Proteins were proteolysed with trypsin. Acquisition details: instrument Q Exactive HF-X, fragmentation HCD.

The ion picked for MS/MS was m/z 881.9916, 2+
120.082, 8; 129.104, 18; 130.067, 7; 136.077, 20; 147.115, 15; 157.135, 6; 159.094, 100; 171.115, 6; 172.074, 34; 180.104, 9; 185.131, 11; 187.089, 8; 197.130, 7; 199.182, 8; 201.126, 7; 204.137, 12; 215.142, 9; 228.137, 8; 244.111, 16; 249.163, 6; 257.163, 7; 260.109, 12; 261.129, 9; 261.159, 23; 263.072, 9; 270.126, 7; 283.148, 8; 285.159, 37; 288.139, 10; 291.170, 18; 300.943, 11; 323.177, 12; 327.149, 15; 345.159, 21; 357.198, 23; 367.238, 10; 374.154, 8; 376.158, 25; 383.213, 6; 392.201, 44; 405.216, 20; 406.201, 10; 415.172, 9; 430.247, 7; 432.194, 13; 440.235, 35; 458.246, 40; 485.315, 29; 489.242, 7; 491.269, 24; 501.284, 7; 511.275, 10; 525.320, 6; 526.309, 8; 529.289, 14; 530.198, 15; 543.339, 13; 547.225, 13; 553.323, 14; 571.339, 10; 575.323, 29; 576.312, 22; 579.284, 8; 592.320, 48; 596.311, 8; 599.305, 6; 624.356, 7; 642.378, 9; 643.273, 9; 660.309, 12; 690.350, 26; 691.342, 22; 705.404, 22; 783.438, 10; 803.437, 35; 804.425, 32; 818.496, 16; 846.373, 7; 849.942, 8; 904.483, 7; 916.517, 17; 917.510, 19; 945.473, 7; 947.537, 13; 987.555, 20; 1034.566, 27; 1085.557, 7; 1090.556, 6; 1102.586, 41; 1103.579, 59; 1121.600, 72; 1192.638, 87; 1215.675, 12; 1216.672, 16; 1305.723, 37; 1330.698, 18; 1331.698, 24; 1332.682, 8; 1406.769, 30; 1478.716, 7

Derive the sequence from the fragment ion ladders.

The precursor appears at m/z 881.9916 with charge 2+; its neutral mass is 1761.969 Da.

y series read C-terminus first; origin at water plus a proton (19.018):
y1 147.115: +128.097 = K
y2 261.159: +114.044 = N
y3 392.201: +131.042 = M
y4 491.269: +99.068 = V
y5 592.320: +101.051 = T
y6 705.404: +113.084 = L/I
y7 818.496: +113.092 = L/I
y8 947.537: +129.041 = E
y9 1034.566: +87.029 = S
y10 1121.600: +87.034 = S
y11 1192.638: +71.038 = A
y12 1305.723: +113.085 = L/I
y13 1406.769: +101.046 = T
Interval from the last y ion to the full peptide (MH+): 356.21 = residues left unassigned

From a start of one proton (1.007), the b ions read from the N-terminal end:
b2 171.115: +170.108 = perhaps A + V, or G + L/I (order unknown)
b3 357.198: +186.083 = W
b4 458.246: +101.048 = T
b 945.473: +487.227 = residues left unassigned

Putting the steps together: [170.108 Da]WTLASSELLTVMNK. This is not a full sequence. Mass does not tell L from I, so L stands for either.

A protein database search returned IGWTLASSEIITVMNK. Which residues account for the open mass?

- IG: calculated 170.106, observed 170.108
Calculated mass 1761.934 Da; observed 1761.969 Da.

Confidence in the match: strong
Ions assigned:
  129.104 y(1)-H2O
  147.115 y(1)
  157.135 internal-LA-CO
  159.094 Imm-W
  171.115 b(2)
  185.131 internal-LA
  197.130 internal-TL-H2O
  201.126 internal-TV
  215.142 internal-TL
  244.111 internal-GW
  261.159 y(2)
  270.126 internal-WT-H2O
  288.139 internal-WT
  327.149 internal-GWT-H2O
  345.159 internal-GWT
  357.198 b(3)
  392.201 y(3)
  430.247 a(4)
  440.235 b(4)-H2O
  458.246 b(4)
  491.269 y(4)
  553.323 b(5)-H2O
  592.320 y(5)
  624.356 b(6)-H2O
  705.404 y(6)
  818.496 y(7)
  945.473 b(9)
  947.537 y(8)
  1034.566 y(9)
  1103.579 y(10)-H2O
  1121.600 y(10)
  1192.638 y(11)
  1305.723 y(12)
  1406.769 y(13)
Another precursor seems to contribute: GNLM[Oxidation]DIDAIIDGLNSGK, charge 2, m/z 881.45; its peaks: b(2) 172.074, y(2) 204.137, b(3) 285.159, y(3) 291.170, y(4) 405.216, b(4) 432.194, b(5) 547.225, y(6) 575.323, b(6) 660.309, y(7) 690.350, y(8) 803.437, b(8) 846.373, y(9) 916.517, y(10) 987.555, y(11) 1102.586, y(12) 1215.675, y(13) 1330.698